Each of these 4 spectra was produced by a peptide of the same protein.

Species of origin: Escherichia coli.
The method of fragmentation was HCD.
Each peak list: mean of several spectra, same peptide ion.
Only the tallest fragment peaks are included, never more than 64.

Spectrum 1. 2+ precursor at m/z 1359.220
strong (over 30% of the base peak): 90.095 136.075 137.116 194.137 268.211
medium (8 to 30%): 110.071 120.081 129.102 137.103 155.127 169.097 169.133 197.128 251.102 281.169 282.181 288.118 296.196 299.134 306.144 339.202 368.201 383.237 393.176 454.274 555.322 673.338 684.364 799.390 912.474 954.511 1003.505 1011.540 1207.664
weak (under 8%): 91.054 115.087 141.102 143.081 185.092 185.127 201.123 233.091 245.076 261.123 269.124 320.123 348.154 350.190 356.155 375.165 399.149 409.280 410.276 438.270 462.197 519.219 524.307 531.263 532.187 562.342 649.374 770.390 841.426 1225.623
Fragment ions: 155.127 = y1; 268.211 = y2; 383.237 = y3; 454.274 = y4; 555.322 = y5; 684.364 = y6; 799.390 = y7; 912.474 = y8; 1207.664 = y11; 143.081 = b2; 306.144 = b3; 393.176 = b4; 673.338 = b7; 770.390 = b8; 841.426 = b9; 954.511 = b10; 1011.540 = b11; 1225.623 = b26²⁺; 137.116 = y1-H2O; 375.165 = b4-H2O; 462.197 = b5-H2O; 519.219 = b6-H2O; 115.087 = a2; 281.169 = int SGK[+8.0142]; 282.181 = int PAI; 288.118 = int TAD; 296.196 = int PVV; 339.202 = int PAIG; 368.201 = int SSGK[+8.0142]; 409.280 = int PVVI; 438.270 = int PAIGV; 524.307 = int PVVID; 136.075 = immonium Y
Assignment: AAYSSGK[+8.0142]PAIGVGAGNTPVVIDETADIK[+8.0142]
Conf.: 99%
Alternative assignments: n/a

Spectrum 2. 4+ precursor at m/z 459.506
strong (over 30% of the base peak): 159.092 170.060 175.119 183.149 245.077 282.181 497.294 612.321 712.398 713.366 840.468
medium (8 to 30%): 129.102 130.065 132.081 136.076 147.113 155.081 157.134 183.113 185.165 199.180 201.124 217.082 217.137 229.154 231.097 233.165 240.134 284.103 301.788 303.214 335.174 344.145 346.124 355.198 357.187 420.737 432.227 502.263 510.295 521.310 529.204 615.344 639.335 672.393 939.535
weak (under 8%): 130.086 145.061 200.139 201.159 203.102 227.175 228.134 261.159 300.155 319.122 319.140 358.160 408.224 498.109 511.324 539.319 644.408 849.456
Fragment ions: 175.119 = y1; 303.214 = y2; 497.294 = y4; 612.321 = y5; 713.366 = y6; 357.187 = y6²⁺; 840.468 = y7; 420.737 = y7²⁺; 939.535 = y8; 145.061 = b2; 355.198 = b4; 539.319 = b6; 240.134 = b3-H2O; 521.310 = b6-H2O; 511.324 = a6; 282.181 = int PIA; 300.155 = int ALD; 344.145 = int DEV; 358.160 = int LDE; 510.295 = int PIALD; 639.335 = int PIALDE
Assignment: GSLPIALDEVI[+14.0157]TDGHKR
Conf.: 99%
Alternative assignments: n/a

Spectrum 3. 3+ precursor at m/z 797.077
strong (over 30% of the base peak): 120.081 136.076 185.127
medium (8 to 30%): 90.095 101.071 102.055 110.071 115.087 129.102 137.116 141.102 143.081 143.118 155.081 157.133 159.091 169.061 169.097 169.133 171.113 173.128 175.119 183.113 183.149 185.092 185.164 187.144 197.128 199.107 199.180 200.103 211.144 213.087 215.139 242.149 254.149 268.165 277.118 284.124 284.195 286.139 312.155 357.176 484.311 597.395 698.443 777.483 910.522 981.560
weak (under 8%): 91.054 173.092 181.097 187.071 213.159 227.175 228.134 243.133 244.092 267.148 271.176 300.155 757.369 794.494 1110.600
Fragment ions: 185.127 = y1; 284.195 = y2; 484.311 = y4; 597.395 = y5; 698.443 = y6; 910.522 = y8; 981.560 = y9; 1110.600 = y10; 143.081 = b2; 200.103 = b3; 757.369 = b8; 777.483 = y7-H2O; 115.087 = a2; 228.134 = int AGV; 284.124 = int ADP; 286.139 = int GVE; 300.155 = int VEA; 357.176 = int AGVE; 102.055 = immonium E; 120.081 = immonium F
Assignment: AAGVETEVFFEVEADPTLSIVR[+10.0083]
Conf.: 99%
Alternative assignments: n/a

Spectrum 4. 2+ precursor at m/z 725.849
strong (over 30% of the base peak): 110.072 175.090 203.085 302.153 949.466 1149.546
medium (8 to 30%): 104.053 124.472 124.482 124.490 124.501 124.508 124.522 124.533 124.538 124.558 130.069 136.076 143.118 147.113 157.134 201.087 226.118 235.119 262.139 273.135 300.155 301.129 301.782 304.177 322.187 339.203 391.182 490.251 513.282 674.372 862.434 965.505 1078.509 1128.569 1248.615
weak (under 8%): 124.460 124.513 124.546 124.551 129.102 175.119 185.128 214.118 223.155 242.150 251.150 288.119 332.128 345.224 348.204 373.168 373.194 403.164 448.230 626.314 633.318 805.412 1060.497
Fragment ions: 147.113 = y1; 262.139 = y2; 391.182 = y3; 490.251 = y4; 674.372 = y6; 805.412 = y7; 862.434 = y8; 949.466 = y9; 1078.509 = y10; 1149.546 = y11; 1248.615 = y12; 203.085 = b2; 302.153 = b3; 373.194 = b4; 129.102 = y1-H2O; 373.168 = y3-H2O; 175.090 = a2; 157.134 = int GI[+14.0157]-CO; 185.128 = int GI[+14.0157]; 201.087 = int AE; 242.150 = int AVA; 288.119 = int AES; 300.155 = int VAE; 104.053 = immonium M
Assignment: MAVAESGMGI[+14.0157]VEDK
Conf.: 99%
Alternative assignments: n/a

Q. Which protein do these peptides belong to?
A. Bifunctional aldehyde-alcohol dehydrogenase AdhE (adhE, P0A9Q7).

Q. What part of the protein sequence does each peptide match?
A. MAVAESGMGIVEDK (52-65), AAYSSGKPAIGVGAGNTPVVIDETADIK (201-228), GSLPIALDEVITDGHKR (465-481), AAGVETEVFFEVEADPTLSIVR (505-526).

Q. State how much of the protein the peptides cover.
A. A total of 81 of 891 residues (9%).